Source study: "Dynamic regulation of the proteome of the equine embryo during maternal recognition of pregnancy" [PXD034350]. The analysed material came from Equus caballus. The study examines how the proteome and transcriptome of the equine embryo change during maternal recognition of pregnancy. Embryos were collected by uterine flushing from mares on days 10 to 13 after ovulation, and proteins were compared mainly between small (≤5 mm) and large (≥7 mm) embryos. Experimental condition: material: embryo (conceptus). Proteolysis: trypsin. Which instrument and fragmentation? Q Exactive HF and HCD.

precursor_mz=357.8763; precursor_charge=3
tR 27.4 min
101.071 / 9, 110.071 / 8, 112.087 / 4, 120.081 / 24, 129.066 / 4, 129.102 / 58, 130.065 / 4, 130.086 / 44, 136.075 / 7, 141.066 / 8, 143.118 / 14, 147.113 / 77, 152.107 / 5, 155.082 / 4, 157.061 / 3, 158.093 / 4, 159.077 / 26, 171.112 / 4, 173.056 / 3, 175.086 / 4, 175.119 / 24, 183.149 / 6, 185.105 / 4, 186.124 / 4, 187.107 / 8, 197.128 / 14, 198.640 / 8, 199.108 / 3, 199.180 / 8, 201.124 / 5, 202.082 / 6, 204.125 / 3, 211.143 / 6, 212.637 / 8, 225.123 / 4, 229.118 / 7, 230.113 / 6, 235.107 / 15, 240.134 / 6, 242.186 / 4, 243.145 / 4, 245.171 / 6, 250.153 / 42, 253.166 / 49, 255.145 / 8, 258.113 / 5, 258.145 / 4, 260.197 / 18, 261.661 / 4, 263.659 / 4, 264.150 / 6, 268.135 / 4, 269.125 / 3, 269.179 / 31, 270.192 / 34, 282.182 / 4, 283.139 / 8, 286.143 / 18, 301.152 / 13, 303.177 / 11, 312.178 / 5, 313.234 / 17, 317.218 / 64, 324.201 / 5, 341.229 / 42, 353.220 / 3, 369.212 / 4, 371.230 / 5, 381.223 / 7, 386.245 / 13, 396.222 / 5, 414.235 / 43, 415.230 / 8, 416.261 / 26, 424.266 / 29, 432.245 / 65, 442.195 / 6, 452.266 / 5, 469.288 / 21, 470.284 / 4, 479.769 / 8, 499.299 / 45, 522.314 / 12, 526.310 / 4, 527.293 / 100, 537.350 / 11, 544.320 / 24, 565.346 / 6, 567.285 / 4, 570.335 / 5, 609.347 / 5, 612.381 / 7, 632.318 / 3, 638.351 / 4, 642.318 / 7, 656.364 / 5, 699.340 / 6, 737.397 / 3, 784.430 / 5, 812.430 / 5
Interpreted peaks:
Imm-R-NH3 112.087
y1-H2O 129.102
y1-NH3 130.086
int(GL-CO) 143.118
y1 147.113
int(GL) 171.112
int(DG) 173.056
int(ID-CO) 201.124
int(ID) 229.118
y2-H2O 242.186
b2-NH3 253.166
b4-H2O 2+ 255.145
y2 260.197
b4 2+ 264.150
b2 270.192
b5-NH3 2+ 312.178
a3 313.234
y3 317.218
b3-NH3 324.201
b3 341.229
y4-H2O 414.235
y4 432.245
y8 2+ 479.769
a4 499.299
b4 527.293
b6-H2O 737.397
a7 784.430
b7 812.430
Assignment: LRAE[Carbamidomethyl]IDGLK
Confidence in the match: 0.90
Modified residues: carbamidomethylation on E4 | Theoretical neutral mass: 1070.6084 Da | Explained intensity: 54% | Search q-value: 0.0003 | Protein: Keratin, type II cytoskeletal 8 (KRT8, A0A5F5PVN6) | Protein positions: 323-331 | Protein's organism: Equus caballus